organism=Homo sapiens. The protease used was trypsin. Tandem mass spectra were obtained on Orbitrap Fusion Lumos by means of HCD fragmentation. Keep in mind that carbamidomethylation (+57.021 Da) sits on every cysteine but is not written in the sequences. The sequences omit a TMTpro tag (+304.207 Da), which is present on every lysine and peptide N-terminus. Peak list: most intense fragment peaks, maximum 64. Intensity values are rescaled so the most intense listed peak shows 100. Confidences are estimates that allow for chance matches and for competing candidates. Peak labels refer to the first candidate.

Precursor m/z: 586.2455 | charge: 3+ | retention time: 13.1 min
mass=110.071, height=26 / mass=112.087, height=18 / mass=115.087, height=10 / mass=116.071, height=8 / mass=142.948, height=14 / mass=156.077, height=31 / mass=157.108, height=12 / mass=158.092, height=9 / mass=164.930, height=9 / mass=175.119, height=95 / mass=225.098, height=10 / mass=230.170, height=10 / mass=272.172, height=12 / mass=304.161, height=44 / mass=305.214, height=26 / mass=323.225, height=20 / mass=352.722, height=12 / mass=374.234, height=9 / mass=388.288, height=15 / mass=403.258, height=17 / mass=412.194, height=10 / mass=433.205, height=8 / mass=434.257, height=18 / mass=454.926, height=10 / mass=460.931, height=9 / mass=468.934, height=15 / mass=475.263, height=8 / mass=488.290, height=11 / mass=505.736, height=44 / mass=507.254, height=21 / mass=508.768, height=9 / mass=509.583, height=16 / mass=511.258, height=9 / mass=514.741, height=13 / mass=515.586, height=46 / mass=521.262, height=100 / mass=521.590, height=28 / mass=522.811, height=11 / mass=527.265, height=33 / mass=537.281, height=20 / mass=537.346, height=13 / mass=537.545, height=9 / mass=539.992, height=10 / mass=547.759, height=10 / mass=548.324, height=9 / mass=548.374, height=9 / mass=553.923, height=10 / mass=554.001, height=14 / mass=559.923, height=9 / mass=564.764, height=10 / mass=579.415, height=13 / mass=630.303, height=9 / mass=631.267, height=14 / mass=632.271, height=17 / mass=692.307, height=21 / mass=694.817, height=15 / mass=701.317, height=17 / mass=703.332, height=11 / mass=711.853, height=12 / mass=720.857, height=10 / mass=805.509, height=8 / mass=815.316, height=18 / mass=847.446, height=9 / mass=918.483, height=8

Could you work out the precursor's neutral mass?
A neutral mass of 1755.715 Da follows from (m/z − 1.00728) × 3.

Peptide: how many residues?
Peptide length = 10 residues.

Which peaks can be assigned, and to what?
175.119,y1 +R
304.161,y2 +E
433.205,y3 +E
434.257,b1 +E
514.741,b5^2
157.108,y1-18
158.092,y1-17
631.267,y5-98
505.736,b5-18^2
112.087,Imm-R-17
305.214,whole tag

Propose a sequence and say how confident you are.
ERRS(ph)DS(ph)EEER
Confidence in the match: confident
Next best: none

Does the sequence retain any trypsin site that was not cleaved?
2, after R2 and R3.